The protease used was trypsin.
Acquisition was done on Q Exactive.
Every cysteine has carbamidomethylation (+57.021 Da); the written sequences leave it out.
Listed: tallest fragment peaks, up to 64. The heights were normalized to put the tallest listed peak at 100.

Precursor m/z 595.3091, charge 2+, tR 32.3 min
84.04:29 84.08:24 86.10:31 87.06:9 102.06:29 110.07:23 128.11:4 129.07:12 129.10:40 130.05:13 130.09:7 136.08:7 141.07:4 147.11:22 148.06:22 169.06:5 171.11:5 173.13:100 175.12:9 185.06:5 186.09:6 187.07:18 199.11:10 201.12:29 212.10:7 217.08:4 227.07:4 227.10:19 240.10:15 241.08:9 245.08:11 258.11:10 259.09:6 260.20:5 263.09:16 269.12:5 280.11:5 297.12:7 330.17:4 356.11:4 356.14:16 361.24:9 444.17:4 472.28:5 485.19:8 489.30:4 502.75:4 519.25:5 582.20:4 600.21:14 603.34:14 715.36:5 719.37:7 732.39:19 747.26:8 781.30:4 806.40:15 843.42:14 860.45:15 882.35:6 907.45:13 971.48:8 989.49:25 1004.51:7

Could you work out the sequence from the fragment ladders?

From precursor m/z 595.3091 and charge 2+, the neutral mass comes to 1188.604 Da.

y-ion ladder, read starting at the C-terminus, from H2O plus a proton (19.018):
y1 147.11: +128.09 = K
y2 260.20: +113.09 = L/I
y3 361.24: +101.04 = T
y4 489.30: +128.06 = Q
y5 603.34: +114.04 = N
y6 732.39: +129.05 = E
y7 860.45: +128.06 = Q
y8 989.49: +129.04 = E
From: last y ion; to: whole peptide (MH+); difference: 200.12 = tentatively L/I + S, or T + V, order unknown

b ions read from the N-terminal end; the starting point is a proton (1.007):
b2 201.12: +200.11 = tentatively L/I + S, or T + V, order unknown
b3 330.17: +129.05 = E

Result: <200.11>EQENQTLK, incomplete where a mass is shown. L = Leu or Ile.

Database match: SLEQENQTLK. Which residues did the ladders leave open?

- SL: calculated 200.116, observed 200.11
The peptide's calculated mass is 1188.599 Da.

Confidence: 99%
Fragment matches:
| m/z | ion |
|---|---|
| 84.04 | imm. E-H2O |
| 84.08 | imm. K-NH3 |
| 86.10 | imm. L/I |
| 87.06 | imm. N |
| 102.06 | imm. E |
| 129.10 | y1-H2O |
| 130.09 | y1-NH3 |
| 147.11 | y1 |
| 173.13 | a2 |
| 201.12 | b2 |
| 260.20 | y2 |
| 330.17 | b3 |
| 361.24 | y3 |
| 472.28 | y4-NH3 |
| 489.30 | y4 |
| 603.34 | y5 |
| 715.36 | y6-NH3 |
| 732.39 | y6 |
| 843.42 | y7-NH3 |
| 860.45 | y7 |
| 971.48 | y8-H2O |
| 989.49 | y8 |